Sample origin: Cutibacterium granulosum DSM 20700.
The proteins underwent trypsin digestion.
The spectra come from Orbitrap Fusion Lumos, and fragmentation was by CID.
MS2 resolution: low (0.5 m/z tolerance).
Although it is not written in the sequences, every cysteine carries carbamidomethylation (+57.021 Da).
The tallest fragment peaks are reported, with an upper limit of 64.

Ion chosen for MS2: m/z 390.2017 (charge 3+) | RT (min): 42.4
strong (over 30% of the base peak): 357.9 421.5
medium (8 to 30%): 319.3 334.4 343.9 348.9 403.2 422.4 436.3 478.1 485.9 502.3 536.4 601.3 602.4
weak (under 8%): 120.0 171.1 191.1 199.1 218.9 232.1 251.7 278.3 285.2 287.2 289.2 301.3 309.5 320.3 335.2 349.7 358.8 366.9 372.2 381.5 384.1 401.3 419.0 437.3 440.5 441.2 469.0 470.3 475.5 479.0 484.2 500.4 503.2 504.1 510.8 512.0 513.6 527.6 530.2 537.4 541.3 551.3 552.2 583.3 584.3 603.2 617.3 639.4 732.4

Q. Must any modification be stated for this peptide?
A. None to report.

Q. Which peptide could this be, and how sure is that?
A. PTVTMHVNNR (99%)

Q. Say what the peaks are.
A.
a2	171.1
b2	199.1
y2	289.2
b6^2	334.4
y9^3	357.9
y3	403.2
y7^2	436.3
y8^2	485.9
y4	502.3
y4 M+1	503.2
y9^2	536.4
y5	639.4

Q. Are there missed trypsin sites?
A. None were missed.